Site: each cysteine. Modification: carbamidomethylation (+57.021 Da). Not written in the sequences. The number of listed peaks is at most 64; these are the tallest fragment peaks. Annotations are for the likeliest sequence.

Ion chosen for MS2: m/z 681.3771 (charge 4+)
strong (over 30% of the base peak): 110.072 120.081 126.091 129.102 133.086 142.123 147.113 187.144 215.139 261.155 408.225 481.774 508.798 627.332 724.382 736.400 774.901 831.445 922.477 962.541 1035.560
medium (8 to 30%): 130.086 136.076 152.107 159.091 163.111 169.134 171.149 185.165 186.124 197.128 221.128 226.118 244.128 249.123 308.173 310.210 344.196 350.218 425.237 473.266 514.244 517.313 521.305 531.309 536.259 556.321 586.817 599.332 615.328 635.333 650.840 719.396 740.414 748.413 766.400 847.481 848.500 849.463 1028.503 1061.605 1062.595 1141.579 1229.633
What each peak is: imm(H) at 110.072 | imm(F) at 120.081 | imm(K(ac)-NH3) at 126.091 | y1-H2O+ at 129.102 | y1-NH3+ at 130.086 | y1+ at 147.113 | imm(W) at 159.091 | a2+ at 187.144 | b2-H2O+ at 197.128 | b2+ at 215.139 | int(TF-CO) at 221.128 | y2-NH3+ at 244.128 | int(TF) at 249.123 | y2+ at 261.155 | int(HK(ac)) at 308.173 | b3-H2O+ at 310.210 | int(LVH) at 350.218 | y3+ at 408.225 | b8-NH3++ at 473.266 | b8++ at 481.774 | y4+ at 521.305 | b9++ at 531.309 | int(HK(ac)NN) at 536.259 | y9++ at 586.817 | y10++ at 615.328 | y11++ at 650.840 | y12++ at 724.382 | y6+ at 736.400 | y13++ at 774.901 | y14++ at 831.445 | b7+ at 848.500 | y7+ at 922.477 | b8+ at 962.541 | y8+ at 1035.560 | b9+ at 1061.605 | y10+ at 1229.633
Interpretation: LTLVHK(ac)NNVLTFAGHLWTNIFNK
Confidence in the match: 0.99
Next best: nothing close
Elemental formula: C128H196N34O32 | Theoretical neutral mass: 2721.4755 Da | Precursor error: +1.4 ppm | Explained intensity: 71% | Bond coverage: 16 of 22 | Source protein: 3-isopropylmalate dehydrogenase (leuB, O86504) | Position in protein: 181-203 | Protein's organism: Streptomyces coelicolor | Measured neutral mass: 2721.479 Da

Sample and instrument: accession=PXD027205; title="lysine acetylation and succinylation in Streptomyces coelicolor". The sample comes from Streptomyces coelicolor. The sample: strain: M145; material: mycelium cells; medium: TSB with 50 mM glucose; time: log phase, 2 days. The digestion used trypsin. Fragmentation: HCD; instrument: Q Exactive HF-X.